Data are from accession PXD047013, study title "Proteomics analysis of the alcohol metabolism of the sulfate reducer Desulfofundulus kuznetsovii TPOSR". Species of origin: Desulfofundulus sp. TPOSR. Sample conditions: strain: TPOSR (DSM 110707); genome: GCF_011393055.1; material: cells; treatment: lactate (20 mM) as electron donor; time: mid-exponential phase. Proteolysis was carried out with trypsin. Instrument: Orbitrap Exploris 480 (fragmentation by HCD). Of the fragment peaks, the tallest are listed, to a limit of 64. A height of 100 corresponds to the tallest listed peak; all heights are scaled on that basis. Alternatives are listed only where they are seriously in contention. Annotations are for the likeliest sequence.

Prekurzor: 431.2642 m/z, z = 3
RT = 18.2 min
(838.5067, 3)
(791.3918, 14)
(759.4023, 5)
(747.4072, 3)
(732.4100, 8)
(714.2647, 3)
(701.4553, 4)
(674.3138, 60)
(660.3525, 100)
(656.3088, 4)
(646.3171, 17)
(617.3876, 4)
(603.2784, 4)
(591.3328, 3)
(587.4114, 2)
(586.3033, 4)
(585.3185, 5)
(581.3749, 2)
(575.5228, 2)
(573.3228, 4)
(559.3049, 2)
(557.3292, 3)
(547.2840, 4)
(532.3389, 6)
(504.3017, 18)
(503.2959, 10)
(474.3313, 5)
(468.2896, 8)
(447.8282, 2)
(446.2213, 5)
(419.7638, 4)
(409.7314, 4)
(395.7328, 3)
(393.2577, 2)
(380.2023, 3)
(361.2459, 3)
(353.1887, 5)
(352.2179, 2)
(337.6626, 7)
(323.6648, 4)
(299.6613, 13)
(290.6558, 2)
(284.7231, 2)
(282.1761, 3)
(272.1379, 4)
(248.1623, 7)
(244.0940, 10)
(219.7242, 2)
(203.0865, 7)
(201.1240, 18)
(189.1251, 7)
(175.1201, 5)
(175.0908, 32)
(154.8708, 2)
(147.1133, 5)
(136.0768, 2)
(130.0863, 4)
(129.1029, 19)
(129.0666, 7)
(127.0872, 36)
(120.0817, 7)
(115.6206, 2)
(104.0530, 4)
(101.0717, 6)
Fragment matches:
129.1029,y1-H2O+
201.1240,a2+
468.2896,y8++
248.1623,y2+
532.3389,y9++
353.1887,b6++
474.3313,y4+
147.1133,y1+
409.7314,b7++
419.7638,y7++
573.3228,b5-H2O+
130.0863,y1-NH3+
701.4553,y6+
591.3328,b5+
361.2459,y3+
838.5067,y7+
587.4114,y5+
Best match: DIKPHNILITK (prob. 80%); or DIKPHNILLTK (prob. 15%)